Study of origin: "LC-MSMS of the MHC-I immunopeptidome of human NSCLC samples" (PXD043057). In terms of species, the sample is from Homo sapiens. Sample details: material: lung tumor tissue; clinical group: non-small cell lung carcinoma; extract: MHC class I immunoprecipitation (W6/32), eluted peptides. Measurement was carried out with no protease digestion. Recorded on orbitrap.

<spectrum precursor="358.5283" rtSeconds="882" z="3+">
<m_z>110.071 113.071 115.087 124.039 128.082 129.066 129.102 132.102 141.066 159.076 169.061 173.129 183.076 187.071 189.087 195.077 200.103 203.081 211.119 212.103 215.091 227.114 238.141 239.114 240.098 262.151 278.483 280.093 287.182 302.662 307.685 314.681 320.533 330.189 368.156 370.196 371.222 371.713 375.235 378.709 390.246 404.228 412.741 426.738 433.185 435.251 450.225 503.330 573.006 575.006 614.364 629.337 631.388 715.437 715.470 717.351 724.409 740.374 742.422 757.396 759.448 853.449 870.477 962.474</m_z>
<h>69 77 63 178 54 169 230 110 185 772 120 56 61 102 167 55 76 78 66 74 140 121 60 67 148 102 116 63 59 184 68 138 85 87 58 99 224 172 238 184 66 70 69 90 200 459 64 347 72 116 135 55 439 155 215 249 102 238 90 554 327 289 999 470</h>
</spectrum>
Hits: {"DAQQQKRSI": "confident, 99%"}
Modifications: none
Theoretical neutral mass: 1072.5625 Da
Precursor mass error: +0.5 ppm
Cleavages seen: 6 of 8
Protein match: Plectin (PLEC, Q15149)
Taxon: Homo sapiens
Neutral mass: 1072.563 Da
Residues whose order the peaks leave open: D1-A2, R7-S8
Identified fragments: 870.477 [y7-NH3+] | 159.076 [a2+] | 435.251 [y7-H2O++] | 631.388 [y5+] | 503.330 [y4+] | 759.448 [y6+] | 375.235 [y3+] | 371.222 [y6-H2O++] | 371.713 [y6-NH3++] | 614.364 [y5-NH3+] | 169.061 [b2-H2O+] | 132.102 [y1+] | 187.071 [b2+] | 742.422 [y6-NH3+] | 200.103 [internal AQ] | 307.685 [y5-NH3++]